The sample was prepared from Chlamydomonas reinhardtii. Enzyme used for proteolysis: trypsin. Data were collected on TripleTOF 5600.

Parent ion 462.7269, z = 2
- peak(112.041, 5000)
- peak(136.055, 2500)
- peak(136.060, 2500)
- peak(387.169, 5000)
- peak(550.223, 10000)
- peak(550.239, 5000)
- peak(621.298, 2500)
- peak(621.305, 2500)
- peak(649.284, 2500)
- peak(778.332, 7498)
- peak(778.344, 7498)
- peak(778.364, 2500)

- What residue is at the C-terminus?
  Lysine (K).

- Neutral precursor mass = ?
  923.439 Da, calculated as (m/z − 1.00728) × 2.

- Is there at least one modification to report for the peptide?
  None.

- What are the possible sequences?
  {"RDDYVEK": "90%"}

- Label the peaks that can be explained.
  b4+ (550.223), b6+ (778.332), b3+ (387.169), a5+ (621.298), b5+ (649.284)

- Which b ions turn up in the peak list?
  b3, b4, b5 and b6.